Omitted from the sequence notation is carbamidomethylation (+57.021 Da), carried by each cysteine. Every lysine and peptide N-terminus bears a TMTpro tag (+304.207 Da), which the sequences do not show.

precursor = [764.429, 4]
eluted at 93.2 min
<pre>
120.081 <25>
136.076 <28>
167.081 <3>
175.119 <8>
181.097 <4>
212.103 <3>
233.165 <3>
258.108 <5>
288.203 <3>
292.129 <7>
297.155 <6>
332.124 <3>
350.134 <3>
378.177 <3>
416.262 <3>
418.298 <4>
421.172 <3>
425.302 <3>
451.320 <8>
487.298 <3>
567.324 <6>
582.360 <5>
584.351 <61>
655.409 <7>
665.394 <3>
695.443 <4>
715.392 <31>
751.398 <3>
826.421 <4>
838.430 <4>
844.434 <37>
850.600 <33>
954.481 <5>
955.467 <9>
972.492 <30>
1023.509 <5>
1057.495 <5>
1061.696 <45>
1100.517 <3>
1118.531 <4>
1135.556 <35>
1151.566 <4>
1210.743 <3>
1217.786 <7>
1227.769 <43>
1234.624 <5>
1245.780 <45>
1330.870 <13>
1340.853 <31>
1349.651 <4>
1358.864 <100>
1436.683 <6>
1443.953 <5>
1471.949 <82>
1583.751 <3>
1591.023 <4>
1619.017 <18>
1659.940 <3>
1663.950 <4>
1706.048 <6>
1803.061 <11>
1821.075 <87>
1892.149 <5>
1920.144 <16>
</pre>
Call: LKPNPSLLFSDVYQEMPAQLR, 99%
Formula: C127[13C]14H226N30[15N]4O38S; Monoisotopic mass: 3053.6869 Da; Taxon: Rattus norvegicus; Observed mass: 3053.687 Da; Residues the ladder does not order: P3-N4, P5-S6
Fragment assignments: 1358.864 is b(7), 1821.075 is b(11), 1471.949 is b(8), 584.351 is y(5), 1245.780 is b(6), 1061.696 is b(4), 1227.769 is b(6)-H2O, 844.434 is y(7), 1135.556 is y(9), 850.600 is b(2), 715.392 is y(6), 1340.853 is b(7)-H2O, 972.492 is y(8), 136.076 is Imm-Y, 120.081 is Imm-F, 1619.017 is b(9), 1920.144 is b(12), 1330.870 is a(7), 1803.061 is b(11)-H2O, 955.467 is y(8)-NH3, 175.119 is y(1), 292.129 is int(YQ), 1217.786 is a(6), 1436.683 is y(12), 1706.048 is b(10), 567.324 is y(5)-NH3, 297.155 is int(PAQ), 1443.953 is a(8), 954.481 is y(8)-H2O, 258.108 is int(QE), 1892.149 is a(12), 1234.624 is y(10), 418.298 is b(1), 1349.651 is y(11), 1118.531 is y(9)-NH3, 1591.023 is a(9), 826.421 is y(7)-H2O, 487.298 is y(4), 421.172 is int(YQE), 288.203 is y(2), 350.134 is int(FSD), 212.103 is int(PN), 416.262 is y(3), 332.124 is int(FSD-H2O), 1583.751 is y(13)

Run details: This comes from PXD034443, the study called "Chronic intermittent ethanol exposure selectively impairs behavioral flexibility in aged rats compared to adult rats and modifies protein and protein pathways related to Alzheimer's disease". Sample organism: Rattus norvegicus. Recorded for this sample: material: hippocampus; time: aged (70 weeks old at start); tmt mix: ethanol gavage and water gavage rats; fraction: 18. Proteins were subjected to digestion with trypsin. Measured on Q Exactive HF.